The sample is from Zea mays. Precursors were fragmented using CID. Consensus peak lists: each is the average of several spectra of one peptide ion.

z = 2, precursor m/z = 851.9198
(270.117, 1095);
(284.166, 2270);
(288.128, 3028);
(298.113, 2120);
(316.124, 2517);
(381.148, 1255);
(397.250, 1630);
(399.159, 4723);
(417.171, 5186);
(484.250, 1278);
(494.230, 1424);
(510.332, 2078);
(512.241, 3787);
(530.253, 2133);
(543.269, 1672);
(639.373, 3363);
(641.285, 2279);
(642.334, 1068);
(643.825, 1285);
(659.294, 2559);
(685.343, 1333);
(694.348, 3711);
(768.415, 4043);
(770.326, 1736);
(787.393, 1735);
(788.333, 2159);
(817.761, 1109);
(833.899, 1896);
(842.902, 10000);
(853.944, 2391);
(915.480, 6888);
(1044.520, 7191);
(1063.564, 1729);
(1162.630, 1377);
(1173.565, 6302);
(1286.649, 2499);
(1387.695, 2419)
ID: EWTLEEFEELIHK - almost certain, 99%
Modified residues: none; Molecular formula: C79H115N17O25; Theoretical neutral mass: 1701.8250 Da; Intensity explained: 85%; Bonds covered: 11 of 12; Stretches of unproven order: H12-K13
Assigned peaks:
(270.117, 1095) ?;
(284.166, 2270) y2+;
(288.128, 3028) a2+;
(298.113, 2120) b2-H2O+;
(316.124, 2517) b2+;
(381.148, 1255) ?;
(397.250, 1630) y3+;
(399.159, 4723) b3-H2O+;
(417.171, 5186) b3+;
(484.250, 1278) ?;
(494.230, 1424) ?;
(510.332, 2078) y4+;
(512.241, 3787) b4-H2O+;
(530.253, 2133) b4+;
(543.269, 1672) ?;
(639.373, 3363) y5+;
(641.285, 2279) b5-H2O+;
(642.334, 1068) ?;
(643.825, 1285) y10++;
(659.294, 2559) b5+;
(685.343, 1333) y11-H2O++;
(694.348, 3711) y11++;
(768.415, 4043) y6+;
(770.326, 1736) b6-H2O+;
(787.393, 1735) y12++;
(788.333, 2159) b6+;
(817.761, 1109) ?;
(833.899, 1896) ?;
(842.902, 10000) precursor-H2O++;
(853.944, 2391) ?;
(915.480, 6888) y7+;
(1044.520, 7191) y8+;
(1063.564, 1729) ?;
(1162.630, 1377) ?;
(1173.565, 6302) y9+;
(1286.649, 2499) y10+;
(1387.695, 2419) y11+